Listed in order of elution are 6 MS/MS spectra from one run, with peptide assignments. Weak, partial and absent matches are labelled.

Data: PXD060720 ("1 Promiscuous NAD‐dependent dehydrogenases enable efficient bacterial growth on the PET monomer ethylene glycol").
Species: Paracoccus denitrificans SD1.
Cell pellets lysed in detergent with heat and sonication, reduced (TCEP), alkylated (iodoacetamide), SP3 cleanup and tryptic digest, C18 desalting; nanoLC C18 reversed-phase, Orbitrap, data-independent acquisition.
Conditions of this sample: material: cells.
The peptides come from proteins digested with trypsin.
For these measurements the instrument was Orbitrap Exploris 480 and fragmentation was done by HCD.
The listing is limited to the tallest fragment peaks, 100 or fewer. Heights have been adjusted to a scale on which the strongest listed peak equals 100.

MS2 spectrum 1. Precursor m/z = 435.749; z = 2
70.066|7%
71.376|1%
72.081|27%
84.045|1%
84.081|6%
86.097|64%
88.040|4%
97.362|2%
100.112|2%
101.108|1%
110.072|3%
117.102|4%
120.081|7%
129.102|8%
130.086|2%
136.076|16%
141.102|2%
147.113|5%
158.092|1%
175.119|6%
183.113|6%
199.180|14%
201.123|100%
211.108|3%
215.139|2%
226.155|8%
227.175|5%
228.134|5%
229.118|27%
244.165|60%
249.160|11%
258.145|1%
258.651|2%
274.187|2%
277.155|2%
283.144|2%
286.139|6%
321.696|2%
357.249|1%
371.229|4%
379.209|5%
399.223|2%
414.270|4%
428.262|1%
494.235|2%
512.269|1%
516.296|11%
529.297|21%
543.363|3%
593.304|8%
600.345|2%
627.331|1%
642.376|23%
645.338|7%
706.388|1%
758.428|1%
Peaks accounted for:
ion	m/z
y1	147.113
y2	244.165
y3	357.249
y4	414.270
y5	529.297
y6	642.376
y6++	321.696
b2	229.118
b6	627.331
y1-H2O	129.102
y1-NH3	130.086
y2-H2O	226.155
y5-NH3	512.269
b2-H2O	211.108
a1	88.040
a2	201.123
internal LL-CO	199.180
internal LL	227.175
internal LN[+0.9840]G	286.139
internal LLN[+0.9840]G	399.223
imm(P)	70.066
imm(K-NH3)	84.081
imm(L/I)	86.097
imm(K)	101.108
Interpretation: DLLN[+0.9840]GIPK [confident]
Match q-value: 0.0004
Protein: Cell shape-determining protein MreB (mreB, A1B9A4)
Neutral mass: 869.483 Da

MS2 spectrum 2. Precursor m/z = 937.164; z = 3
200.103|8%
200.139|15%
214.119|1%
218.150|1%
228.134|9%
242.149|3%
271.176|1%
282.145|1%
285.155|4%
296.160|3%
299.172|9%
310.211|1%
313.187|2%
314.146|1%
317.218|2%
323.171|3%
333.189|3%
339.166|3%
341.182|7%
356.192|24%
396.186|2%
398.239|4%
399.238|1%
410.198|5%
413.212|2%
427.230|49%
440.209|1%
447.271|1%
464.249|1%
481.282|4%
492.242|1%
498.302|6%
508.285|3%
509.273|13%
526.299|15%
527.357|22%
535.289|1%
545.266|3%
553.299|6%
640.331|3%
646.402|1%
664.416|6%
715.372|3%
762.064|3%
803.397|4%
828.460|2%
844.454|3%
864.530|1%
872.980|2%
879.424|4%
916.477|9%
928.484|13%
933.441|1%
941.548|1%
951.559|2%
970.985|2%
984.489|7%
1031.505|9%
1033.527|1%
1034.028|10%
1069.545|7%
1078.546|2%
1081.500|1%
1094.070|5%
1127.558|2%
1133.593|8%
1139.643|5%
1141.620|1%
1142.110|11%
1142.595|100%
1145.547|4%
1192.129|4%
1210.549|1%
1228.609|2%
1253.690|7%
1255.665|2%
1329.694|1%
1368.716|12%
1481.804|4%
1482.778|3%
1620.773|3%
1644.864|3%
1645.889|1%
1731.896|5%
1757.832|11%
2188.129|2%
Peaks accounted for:
ion	m/z
y2	218.150
y3	317.218
y5	527.357
y6	664.416
y8	864.530
y9	951.559
y11	1139.643
y12	1253.690
y13	1368.716
y14	1481.804
y15	1644.864
y16	1731.896
y21++	1094.070
y22++	1142.595
y23++	1192.129
b2	228.134
b3	356.192
b4	427.230
b5	526.299
y22-H2O++	1133.593
b3-NH3	339.166
b4-NH3	410.198
b5-H2O	508.285
b5-NH3	509.273
a2	200.139
a4	399.238
a5	498.302
internal QA	200.103
internal LQ	242.149
internal PPT	296.160
internal QAV	299.172
internal PIV	310.211
internal LQA	313.187
internal HPIV	447.271
internal PPTGSI	553.299
Interpretation: NLQAVPPTGSISYIN[+0.9840]NSTSSIHPIVAK [probable]
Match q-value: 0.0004
Protein: Ribonucleoside-diphosphate reductase (Pden_4377, A1BA97)
Neutral mass: 2808.470 Da

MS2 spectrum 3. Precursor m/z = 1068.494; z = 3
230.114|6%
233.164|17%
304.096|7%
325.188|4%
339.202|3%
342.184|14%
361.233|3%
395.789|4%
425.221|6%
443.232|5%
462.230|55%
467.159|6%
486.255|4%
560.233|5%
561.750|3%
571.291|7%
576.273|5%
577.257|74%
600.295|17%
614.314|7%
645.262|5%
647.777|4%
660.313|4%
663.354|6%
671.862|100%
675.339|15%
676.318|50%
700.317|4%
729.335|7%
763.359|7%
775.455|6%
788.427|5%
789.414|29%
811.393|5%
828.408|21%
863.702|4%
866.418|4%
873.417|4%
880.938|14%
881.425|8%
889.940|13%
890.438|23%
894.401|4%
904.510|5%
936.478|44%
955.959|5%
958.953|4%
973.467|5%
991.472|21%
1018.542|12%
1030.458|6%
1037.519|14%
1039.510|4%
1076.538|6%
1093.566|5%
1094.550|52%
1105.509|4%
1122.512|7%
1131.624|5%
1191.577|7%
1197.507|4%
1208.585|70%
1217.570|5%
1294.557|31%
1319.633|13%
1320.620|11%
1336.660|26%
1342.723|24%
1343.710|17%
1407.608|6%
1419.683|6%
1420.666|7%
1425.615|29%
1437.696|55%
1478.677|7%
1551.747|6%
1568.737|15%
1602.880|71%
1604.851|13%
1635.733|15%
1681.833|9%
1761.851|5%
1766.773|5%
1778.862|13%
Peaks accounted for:
ion	m/z
y4	462.230
y5	577.257
y6	676.318
y7	789.414
y8	936.478
y9	1037.519
y10	1094.550
y11	1208.585
y12	1336.660
y13	1437.696
y14	1568.737
y15	1681.833
y16	1778.862
y16++	889.940
b4	486.255
b5	614.314
b6	729.335
b7	828.408
b8	991.472
b9	1122.512
b9++	561.750
b11	1294.557
b11++	647.777
b12	1425.615
b14	1635.733
b15	1766.773
y5-NH3	560.233
y10-H2O	1076.538
y11-NH3	1191.577
y12-NH3	1319.633
y12-NH3++	660.313
y13-H2O	1419.683
y13-NH3	1420.666
y16-NH3	1761.851
y16-H2O++	880.938
y16-NH3++	881.425
b3-H2O	339.202
b7-NH3	811.393
b8-H2O	973.467
b12-H2O	1407.608
internal TQ	230.114
internal MGD	304.096
internal MPL	342.184
internal PLMT	443.232
internal YMGD	467.159
internal PLMTQ	571.291
y16++ iso1	890.438
Interpretation: DIKEQDVYMGDMPLMTQNGTFIVN[+0.9840]GTER [confident]
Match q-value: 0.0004
Protein: DNA-directed RNA polymerase subunit beta (rpoB, A1B015)
Neutral mass: 3202.460 Da

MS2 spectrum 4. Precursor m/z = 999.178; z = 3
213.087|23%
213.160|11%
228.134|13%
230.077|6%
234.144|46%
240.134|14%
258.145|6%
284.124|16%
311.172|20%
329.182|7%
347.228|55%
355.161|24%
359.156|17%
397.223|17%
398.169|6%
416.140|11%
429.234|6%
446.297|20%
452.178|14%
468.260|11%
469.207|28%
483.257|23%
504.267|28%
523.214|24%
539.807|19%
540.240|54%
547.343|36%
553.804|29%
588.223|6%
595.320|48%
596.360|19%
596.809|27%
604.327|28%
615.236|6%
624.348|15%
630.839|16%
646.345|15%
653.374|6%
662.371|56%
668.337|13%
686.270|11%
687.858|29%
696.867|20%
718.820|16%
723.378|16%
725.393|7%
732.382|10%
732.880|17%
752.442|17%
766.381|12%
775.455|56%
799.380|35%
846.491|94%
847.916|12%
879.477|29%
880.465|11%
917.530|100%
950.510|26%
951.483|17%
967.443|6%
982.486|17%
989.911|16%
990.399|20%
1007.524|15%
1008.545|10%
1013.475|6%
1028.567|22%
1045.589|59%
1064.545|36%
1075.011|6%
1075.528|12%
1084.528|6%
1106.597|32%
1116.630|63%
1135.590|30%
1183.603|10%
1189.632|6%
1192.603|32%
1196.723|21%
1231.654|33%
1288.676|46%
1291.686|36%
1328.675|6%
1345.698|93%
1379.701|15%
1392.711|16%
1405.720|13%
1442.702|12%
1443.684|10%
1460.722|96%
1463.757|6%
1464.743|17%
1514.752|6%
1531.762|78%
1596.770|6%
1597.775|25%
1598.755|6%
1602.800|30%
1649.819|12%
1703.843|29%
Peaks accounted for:
ion	m/z
y2	234.144
y3	347.228
y4	446.297
y5	547.343
y6	662.371
y7	775.455
y8	846.491
y9	917.530
y10	1045.589
y11	1116.630
y12	1231.654
y13	1288.676
y14	1345.698
y15	1460.722
y16	1531.762
y16++	766.381
y17	1602.800
y18	1703.843
b4	398.169
b5	469.207
b6	540.240
b7	668.337
b10	1064.545
b11	1135.590
b12	1192.603
b12++	596.809
b13	1291.686
b13++	646.345
b14	1392.711
b14++	696.867
b15	1463.757
b15++	732.382
b17	1649.819
b23++	1075.011
y10-NH3	1028.567
y14-NH3	1328.675
y15-H2O	1442.702
y15-NH3	1443.684
y16-NH3	1514.752
b5-NH3	452.178
b6-NH3	523.214
b14-H2O++	687.858
b15-H2O++	723.378
internal PD	213.087
internal VL	213.160
internal AGV	228.134
internal DGG	230.077
internal GVT-H2O	240.134
internal GVT	258.145
internal PDA	284.124
internal AGVT	329.182
internal PDAA	355.161
internal TAAD	359.156
internal PWI	397.223
internal LDTV	429.234
internal PWIA	468.260
internal PDAAK	483.257
internal PWIAGV	624.348
b15++ iso1	732.880
Interpretation: ANPDAAKPWIAGVTAADGGDAQAALDTVLSK via the M+1 peak [confident]
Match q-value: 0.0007
Protein: Substrate-binding region of ABC-type glycine betaine transport system (Pden_1899, A1B3A0)
Neutral mass: 2994.512 Da (M+1 peak)

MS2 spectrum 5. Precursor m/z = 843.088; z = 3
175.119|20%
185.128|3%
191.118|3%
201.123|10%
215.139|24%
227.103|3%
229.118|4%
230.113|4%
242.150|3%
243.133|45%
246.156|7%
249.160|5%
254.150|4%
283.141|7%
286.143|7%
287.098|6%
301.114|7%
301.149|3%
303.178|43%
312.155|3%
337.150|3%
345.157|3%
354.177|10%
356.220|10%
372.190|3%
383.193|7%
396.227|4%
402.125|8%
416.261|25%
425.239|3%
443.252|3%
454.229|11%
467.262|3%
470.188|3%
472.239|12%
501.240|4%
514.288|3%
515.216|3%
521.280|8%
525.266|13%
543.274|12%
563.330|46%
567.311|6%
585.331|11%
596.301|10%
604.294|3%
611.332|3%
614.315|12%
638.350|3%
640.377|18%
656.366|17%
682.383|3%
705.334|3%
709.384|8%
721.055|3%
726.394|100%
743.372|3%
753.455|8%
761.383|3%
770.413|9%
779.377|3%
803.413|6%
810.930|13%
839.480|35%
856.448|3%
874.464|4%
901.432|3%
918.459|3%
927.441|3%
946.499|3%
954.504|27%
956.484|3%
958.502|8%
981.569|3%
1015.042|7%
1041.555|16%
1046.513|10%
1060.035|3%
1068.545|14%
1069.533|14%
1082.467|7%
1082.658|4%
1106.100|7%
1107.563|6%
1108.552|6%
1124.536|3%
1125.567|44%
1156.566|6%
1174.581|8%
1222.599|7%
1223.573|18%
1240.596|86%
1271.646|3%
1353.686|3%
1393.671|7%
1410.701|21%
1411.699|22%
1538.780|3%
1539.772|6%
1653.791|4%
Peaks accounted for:
ion	m/z
y1	175.119
y2	246.156
y3	303.178
y4	416.261
y5	563.330
y6	726.394
y7	839.480
y8	954.504
y9	1068.545
y10	1125.567
y11	1240.596
y12	1353.686
y13	1410.701
y15	1538.780
y16	1653.791
b2	243.133
b3	356.220
b4	443.252
b5	514.288
b6	585.331
b7	656.366
b9	874.464
b11	1046.513
b13	1174.581
y10-H2O	1107.563
y10-NH3	1108.552
y11-H2O	1222.599
y11-NH3	1223.573
y13-NH3	1393.671
y18-H2O++	927.441
b4-H2O	425.239
b6-H2O	567.311
b7-H2O	638.350
b8-H2O	709.384
b9-H2O	856.448
b13-H2O	1156.566
a2	215.139
internal LS	201.123
internal ID	229.118
internal SAA	230.113
internal AGI	242.150
internal DGN	287.098
internal N[+0.9840]GAG	301.114
internal SAAA	301.149
internal DGND	402.125
y13 iso1	1411.699
y15 iso1	1539.772
Interpretation: LELSAAAAFN[+0.9840]GAGIDGNDIYFLGAR [confident]
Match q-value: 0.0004
Protein: Outer membrane porin (Pden_2763, A1B5Q3)
Neutral mass: 2526.242 Da

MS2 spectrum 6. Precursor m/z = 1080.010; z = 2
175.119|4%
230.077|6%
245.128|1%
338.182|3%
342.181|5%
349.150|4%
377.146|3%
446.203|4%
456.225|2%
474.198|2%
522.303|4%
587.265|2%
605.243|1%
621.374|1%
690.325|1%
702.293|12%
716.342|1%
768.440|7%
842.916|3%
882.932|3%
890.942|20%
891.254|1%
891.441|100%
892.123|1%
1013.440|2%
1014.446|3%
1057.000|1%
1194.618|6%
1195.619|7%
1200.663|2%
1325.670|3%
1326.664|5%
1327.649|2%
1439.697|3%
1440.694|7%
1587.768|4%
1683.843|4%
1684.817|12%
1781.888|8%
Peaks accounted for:
ion	m/z
y1	175.119
y2	338.182
y4	522.303
y5	621.374
y6	768.440
y10	1194.618
y12	1439.697
y15++	890.942
b3	230.077
b4	377.146
b5	474.198
a4	349.150
a5	446.203
internal FPP	342.181
internal PPFN	456.225
internal PPFNM	587.265
internal PFNMD	605.243
internal PPFNMD	702.293
y15++ iso1	891.441
y10 iso1	1195.619
y12 iso1	1440.694
Interpretation: DGGFPPFNMDPVDFVALYR via the M+2 peak [likely]; alternatively DGGFPPFN[+0.9840]MDPVDFVALYR via the M+1 peak [unlikely]
Deamidation and a 13C precursor both add about 1 Da.
Protein: Protein-export protein SecB (secB, A1B5S4)
Neutral mass: 2158.005 Da (M+2 peak)